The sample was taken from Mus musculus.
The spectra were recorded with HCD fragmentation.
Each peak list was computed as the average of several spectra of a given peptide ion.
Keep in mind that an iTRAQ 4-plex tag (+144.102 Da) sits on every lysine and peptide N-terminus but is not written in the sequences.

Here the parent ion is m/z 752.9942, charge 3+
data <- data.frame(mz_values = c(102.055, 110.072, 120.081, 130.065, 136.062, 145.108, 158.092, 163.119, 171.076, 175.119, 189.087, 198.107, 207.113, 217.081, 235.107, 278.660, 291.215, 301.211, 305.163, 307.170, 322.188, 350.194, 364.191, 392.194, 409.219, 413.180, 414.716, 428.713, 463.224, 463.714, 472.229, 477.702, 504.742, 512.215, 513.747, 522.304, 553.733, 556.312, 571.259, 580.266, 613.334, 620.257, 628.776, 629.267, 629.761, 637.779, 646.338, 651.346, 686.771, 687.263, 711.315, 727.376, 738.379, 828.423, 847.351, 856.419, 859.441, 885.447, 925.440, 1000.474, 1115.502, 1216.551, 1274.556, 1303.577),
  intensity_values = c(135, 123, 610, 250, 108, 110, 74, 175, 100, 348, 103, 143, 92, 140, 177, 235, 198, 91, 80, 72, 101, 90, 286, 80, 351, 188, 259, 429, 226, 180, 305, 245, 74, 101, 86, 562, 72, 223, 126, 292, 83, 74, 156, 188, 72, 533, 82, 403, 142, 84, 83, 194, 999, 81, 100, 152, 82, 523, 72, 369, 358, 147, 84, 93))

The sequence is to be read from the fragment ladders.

The precursor ion (m/z 752.9942, charge 3+) has a neutral mass of 2255.961 Da.

From a start of water plus a proton (19.018), the y ions read from the C-terminal end:
y1 175.119: +156.101 = R
y2 322.188: +147.069 = F
y3 409.219: +87.031 = S
y4 522.304: +113.085 = L/I
y5 651.346: +129.042 = E
y6 738.379: +87.033 = S
y7 885.447: +147.068 = F
y8 1000.474: +115.027 = D
y9 1115.502: +115.028 = D
y10 1216.551: +101.049 = T
y11 1303.577: +87.026 = S
From the final y ion to the full peptide (MH+): 953.39 = a gap (residues unknown)

b series from the N-terminal end, starting value H+ (1.007):
b1 301.211: +300.204 = R with the terminal +144.10
b ion 711.315: +410.104 = a gap (residues unknown)

The complement of y 1303.577 lies 243.08 from b 711.315: possibly D + Q, or E + N, or G + W (order not shown)

Reading, N- to C-terminus: R{410.104}{243.08}STDDFSELSFR (unresolved stretches are given as masses). I and L are not distinguished.

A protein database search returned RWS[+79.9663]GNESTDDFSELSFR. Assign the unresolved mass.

410.104 Da is WS[+79.9663]G, whose residues add up to 410.099.
243.08 Da is NE, whose residues add up to 243.086.
The whole peptide comes to 2255.961 Da, against 2255.961 measured.

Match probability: 99%
Fragment annotation: 175.119 is y1, 322.188 is y2, 409.219 is y3, 522.304 is y4, 651.346 is y5, 738.379 is y6, 885.447 is y7, 1000.474 is y8, 1115.502 is y9, 1216.551 is y10, 1303.577 is y11, 301.211 is b1, 711.315 is b4, 413.180 is b5²⁺, 477.702 is b6²⁺, 686.771 is b10²⁺, 158.092 is y1-NH3, 305.163 is y2-NH3, 392.194 is y3-NH3, 556.312 is b3-H3PO4, 278.660 is b3-H3PO4²⁺, 613.334 is b4-H3PO4, 307.170 is b4-H3PO4²⁺, 727.376 is b5-H3PO4, 364.191 is b5-H3PO4²⁺, 856.419 is b6-H3PO4, 428.713 is b6-H3PO4²⁺, 472.229 is b7-H3PO4²⁺, 512.215 is b7-H2O²⁺, 580.266 is b9-H3PO4²⁺, 1274.556 is b10-H3PO4, 637.779 is b10-H3PO4²⁺, 171.076 is int ST-H2O, 189.087 is int ST, 207.113 is int FS-CO, 217.081 is int ES, 235.107 is int FS, 102.055 is E immonium, 120.081 is F immonium, 145.108 is whole tag, 687.263 is b10²⁺+i